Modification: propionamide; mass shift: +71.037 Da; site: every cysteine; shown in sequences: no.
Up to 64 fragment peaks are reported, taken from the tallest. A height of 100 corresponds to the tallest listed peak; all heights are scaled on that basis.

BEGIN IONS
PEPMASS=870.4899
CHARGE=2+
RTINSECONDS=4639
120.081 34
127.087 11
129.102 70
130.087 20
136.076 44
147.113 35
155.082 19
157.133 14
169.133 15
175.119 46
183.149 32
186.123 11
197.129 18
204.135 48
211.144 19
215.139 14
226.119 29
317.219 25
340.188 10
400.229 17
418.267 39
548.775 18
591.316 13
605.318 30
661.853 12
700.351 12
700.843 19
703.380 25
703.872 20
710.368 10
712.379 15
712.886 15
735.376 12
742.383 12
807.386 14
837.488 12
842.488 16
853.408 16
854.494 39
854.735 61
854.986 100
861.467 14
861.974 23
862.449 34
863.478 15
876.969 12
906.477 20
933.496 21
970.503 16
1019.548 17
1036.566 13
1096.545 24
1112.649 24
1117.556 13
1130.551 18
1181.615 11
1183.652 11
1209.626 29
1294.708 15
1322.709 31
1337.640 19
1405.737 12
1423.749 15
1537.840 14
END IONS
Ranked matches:
* RKDFVSEAYLITLGK (prob. 50%)
* RKDFVSEAYLLTLGK (prob. 50%)
Labelled peaks for the leading candidate: y1 at 147.113, y2 at 204.135, y3 at 317.219, y4 at 418.267, b3 at 400.229, b7 at 862.449, b8 at 933.496, b9 at 1096.545, b9++ at 548.775, b10 at 1209.626, b10++ at 605.318, b11 at 1322.709, b11++ at 661.853, b12 at 1423.749, b12++ at 712.379, y1-H2O at 129.102, y1-NH3 at 130.087, y2-H2O at 186.123, b12-H2O at 1405.737, b12-H2O++ at 703.380, b12-NH3++ at 703.872, a11 at 1294.708, parent-H2O++ at 861.467, parent-NH3++ at 861.974, imm(F) at 120.081, imm(Y) at 136.076, b12++ isotope at 712.886

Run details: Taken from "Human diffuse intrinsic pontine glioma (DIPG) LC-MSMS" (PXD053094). Biological source: Homo sapiens. Whole-cell lysates of DIPG cells immunoprecipitated with anti-Flag affinity gel, eluates run on SDS-PAGE, Coomassie-stained bands excised, in-gel digested and analysed by LC-MS/MS on a Q Exactive HF; database search against human UniProt at 1% FDR. Sample details: material: anti-Flag immunoprecipitate from whole-cell lysate; extract: Flag affinity pull-down, SDS-PAGE gel bands. Proteolysis was carried out with trypsin. Fragmentation by HCD; spectra measured on Q Exactive HF.